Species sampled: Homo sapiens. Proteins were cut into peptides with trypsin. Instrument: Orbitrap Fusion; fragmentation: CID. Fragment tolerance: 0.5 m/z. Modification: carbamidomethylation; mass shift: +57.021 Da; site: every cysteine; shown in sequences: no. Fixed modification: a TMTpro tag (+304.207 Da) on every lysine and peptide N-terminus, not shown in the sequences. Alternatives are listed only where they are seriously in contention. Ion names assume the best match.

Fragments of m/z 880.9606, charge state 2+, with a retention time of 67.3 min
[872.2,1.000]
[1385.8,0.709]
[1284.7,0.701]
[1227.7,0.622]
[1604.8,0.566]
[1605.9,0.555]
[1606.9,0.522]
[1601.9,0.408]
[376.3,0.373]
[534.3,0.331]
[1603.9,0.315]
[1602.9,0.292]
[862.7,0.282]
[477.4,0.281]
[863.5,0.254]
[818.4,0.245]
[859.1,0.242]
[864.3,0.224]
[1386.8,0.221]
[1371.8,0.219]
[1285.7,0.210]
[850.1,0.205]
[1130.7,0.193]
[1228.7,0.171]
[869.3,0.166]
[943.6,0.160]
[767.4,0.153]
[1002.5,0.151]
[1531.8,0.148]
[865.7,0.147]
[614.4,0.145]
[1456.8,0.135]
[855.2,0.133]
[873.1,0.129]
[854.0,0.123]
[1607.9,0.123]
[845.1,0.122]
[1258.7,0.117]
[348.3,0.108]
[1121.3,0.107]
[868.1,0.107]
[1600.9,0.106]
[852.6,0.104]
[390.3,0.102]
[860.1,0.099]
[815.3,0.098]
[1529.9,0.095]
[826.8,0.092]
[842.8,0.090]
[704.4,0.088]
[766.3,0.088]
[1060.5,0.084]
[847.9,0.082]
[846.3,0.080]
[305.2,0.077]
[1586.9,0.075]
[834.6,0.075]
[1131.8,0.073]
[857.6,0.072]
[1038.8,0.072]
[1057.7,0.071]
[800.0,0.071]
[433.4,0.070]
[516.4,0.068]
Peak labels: 872.2 precursor-H2O++, 1385.8 y14, 1284.7 y13, 1227.7 y12, 376.3 b1, 534.3 b3, 477.4 b2, 818.4 y8, 1386.8 y14 13C, 1371.8 b11, 1285.7 y13 13C, 1130.7 y11, 1228.7 y12 13C, 943.6 b7, 614.4 y12++ or b4-NH3, 1258.7 b10, 348.3 a1, 390.3 y4, 1529.9 b13, 704.4 y7, 1586.9 b14, 1131.8 y11 13C, 1057.7 b8, 516.4 b3-H2O
Interpretation: ATGPPSQNSNIGTGR
Posterior probability: 0.99
Not ruled out: -
Molecular formula: C66[13C]7H122N22[15N]2O26; Precursor error: -4.0 ppm; Share of listed intensity explained: 48%; Backbone bonds with an ion: 10 of 14; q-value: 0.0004; From protein: G patch domain-containing protein 8 (GPATCH8, Q9UKJ3); Protein's organism: Homo sapiens; Residues the ladder does not order: P5-Q7, S9-N10, G12-T13